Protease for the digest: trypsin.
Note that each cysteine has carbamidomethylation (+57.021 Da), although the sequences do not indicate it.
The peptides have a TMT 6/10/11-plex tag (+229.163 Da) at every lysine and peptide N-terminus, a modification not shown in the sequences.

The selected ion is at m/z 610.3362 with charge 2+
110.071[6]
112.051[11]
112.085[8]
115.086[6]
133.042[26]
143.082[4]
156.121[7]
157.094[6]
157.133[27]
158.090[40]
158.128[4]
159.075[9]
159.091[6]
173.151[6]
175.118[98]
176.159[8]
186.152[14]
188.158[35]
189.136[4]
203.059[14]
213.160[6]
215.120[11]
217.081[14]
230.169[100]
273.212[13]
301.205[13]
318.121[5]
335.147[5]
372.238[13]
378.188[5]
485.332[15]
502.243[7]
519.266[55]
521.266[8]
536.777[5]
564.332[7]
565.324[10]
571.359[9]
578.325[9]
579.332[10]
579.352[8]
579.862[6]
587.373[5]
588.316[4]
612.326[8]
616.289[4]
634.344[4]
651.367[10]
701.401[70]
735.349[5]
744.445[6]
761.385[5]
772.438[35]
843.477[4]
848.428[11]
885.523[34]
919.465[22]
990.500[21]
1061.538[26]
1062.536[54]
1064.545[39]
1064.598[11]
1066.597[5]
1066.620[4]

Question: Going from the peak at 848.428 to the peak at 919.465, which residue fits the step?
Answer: The gap comes to 71.037. The residue that fits is alanine (A), residue mass 71.037.

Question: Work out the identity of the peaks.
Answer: 175.118: y1 +R; 335.147: y2 +C; 519.266: y4 +AI; 735.349: y6 +TN[Deamidated]; 848.428: y7 +L; 919.465: y8 +A; 301.205: b1 +A; 372.238: b2 +A; 485.332: b3 +L; 701.401: b5 +TN[Deamidated]; 772.438: b6 +A; 885.523: b7 +I; 158.090: y1-NH3; 318.121: y2-NH3; 502.243: y4-NH3; 273.212: a1; 744.445: a6; 217.081: int(TN[Deamidated]); 133.042: imm(C(cam)); 230.169: whole tag

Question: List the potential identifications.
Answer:
#1 AALTN[Deamidated]AICR, almost certain